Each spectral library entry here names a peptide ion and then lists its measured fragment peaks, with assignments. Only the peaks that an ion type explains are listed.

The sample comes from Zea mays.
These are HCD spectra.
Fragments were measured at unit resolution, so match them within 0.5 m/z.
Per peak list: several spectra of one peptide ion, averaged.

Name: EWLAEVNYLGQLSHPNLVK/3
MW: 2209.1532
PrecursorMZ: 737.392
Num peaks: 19
136.0 63 immonium Y
147.1 41 y1
159.1 31 immonium W
288.2 65 a2
298.2 65 b2-H2O
316.2 47 b2
411.3 69 b3-H2O
482.4 33 b4-H2O
570.4 98 y5
571.4 49 y5 M+1
690.5 29 y6-NH3
791.6 47 y14(2+)
794.5 43 y7
891.9 48 y16(2+)
907.5 41 y8
1005.6 28 b8
1092.7 100 y10
1175.8 29 b10
1205.8 38 y11
Confidence in the match: 99%

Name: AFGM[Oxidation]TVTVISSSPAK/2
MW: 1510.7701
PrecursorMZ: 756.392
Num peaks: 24
147.2 23 y1
191.2 23 a2
200.1 10 y2-H2O
201.2 12 b2-H2O or y2-NH3
219.2 14 b2
276.2 36 b3
315.2 32 y3
402.3 21 y4
423.2 11 b4
489.3 17 y5
524.2 13 b5
576.4 41 y6
577.5 16 y6 M+1
689.4 42 y7
690.4 13 y7 M+1
788.5 33 y8
789.6 13 y8 M+1
889.6 100 y9
890.7 26 y9 M+1
988.7 28 y10
989.6 11 y10 M+1
1089.7 50 y11
1090.7 18 y11 M+1
1293.8 14 y13
Confidence in the match: 99%

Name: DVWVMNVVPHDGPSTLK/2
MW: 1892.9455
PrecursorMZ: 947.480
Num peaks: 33
147.2 6 y1
159.1 84 immonium W
187.2 18 a2
215.2 10 b2
383.3 7 b3-H2O
401.2 52 b3
402.2 11 b3 M+1
500.3 27 b4
501.3 7 b4 M+1
545.4 7 y5
602.4 34 y6
631.5 7 b5
717.4 13 y7
718.5 8 y7 M+1
728.5 6 b6-NH3
745.4 7 b6
844.5 12 b7
845.5 7 b7 M+1
854.5 13 y8
855.6 9 y8 M+1
933.5 13 y9-H2O
951.6 100 y9
952.6 51 y9 M+1
1033.5 12 y10-NH3
1050.6 27 y10
1051.6 17 y10 M+1
1149.7 9 y11
1150.7 7 y11 M+1
1263.7 17 y12
1264.7 10 y12 M+1
1394.8 20 y13
1395.8 21 y13 M+1
1493.8 6 y14
Confidence in the match: 99%